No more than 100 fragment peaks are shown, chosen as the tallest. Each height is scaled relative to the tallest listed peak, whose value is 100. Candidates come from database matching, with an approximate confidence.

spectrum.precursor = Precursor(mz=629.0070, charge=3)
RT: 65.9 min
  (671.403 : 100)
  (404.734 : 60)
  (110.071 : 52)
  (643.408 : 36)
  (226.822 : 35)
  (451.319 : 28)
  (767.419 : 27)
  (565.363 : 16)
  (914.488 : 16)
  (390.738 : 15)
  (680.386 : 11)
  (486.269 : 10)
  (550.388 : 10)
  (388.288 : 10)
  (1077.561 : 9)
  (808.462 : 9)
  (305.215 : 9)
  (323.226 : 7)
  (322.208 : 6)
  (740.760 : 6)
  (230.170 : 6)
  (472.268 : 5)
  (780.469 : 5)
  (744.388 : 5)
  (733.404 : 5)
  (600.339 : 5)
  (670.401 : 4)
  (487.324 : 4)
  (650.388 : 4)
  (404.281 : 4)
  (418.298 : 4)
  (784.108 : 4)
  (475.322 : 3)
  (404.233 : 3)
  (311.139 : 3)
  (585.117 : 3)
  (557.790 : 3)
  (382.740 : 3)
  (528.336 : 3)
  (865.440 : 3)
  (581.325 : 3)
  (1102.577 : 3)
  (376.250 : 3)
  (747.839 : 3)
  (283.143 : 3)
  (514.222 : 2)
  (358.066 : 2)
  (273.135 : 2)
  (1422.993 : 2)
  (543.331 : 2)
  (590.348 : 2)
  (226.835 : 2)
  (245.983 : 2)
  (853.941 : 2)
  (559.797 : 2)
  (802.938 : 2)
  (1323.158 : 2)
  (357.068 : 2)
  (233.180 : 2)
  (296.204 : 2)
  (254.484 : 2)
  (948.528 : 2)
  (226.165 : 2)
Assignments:
451.32,y1 +K(tmtpro)
226.17,y1^2
565.36,y2 +N
680.39,y3 +D
767.42,y4 +S
914.49,y5 +F
1077.56,y6 +Y
404.28,b1 +(tmtpro)-V
671.40,b4 +D(-h2o)GL
808.46,b5 +H
404.73,b5^2
486.27,b6^2 +Y
559.80,b7^2 +F
643.41,a4
780.47,a5
283.14,int(YF-CO)
311.14,int(YF)
110.07,imm(H)
305.22,cleaved tag
Suggested sequence: (tmtpro)-VD(-h2o)GLHYFSDNK(tmtpro)
Match probability: 85%
PTMs: a TMTpro tag on the N-terminus, dehydration on D2 and a TMTpro tag on K11
Chemical formula: C74[13C]14H131N17[15N]4O24
Error: -1.9 ppm
Explained intensity: 66%
Bond coverage: 8 of 10
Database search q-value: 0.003

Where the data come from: The protease used was trypsin. Measured on Orbitrap Fusion Lumos.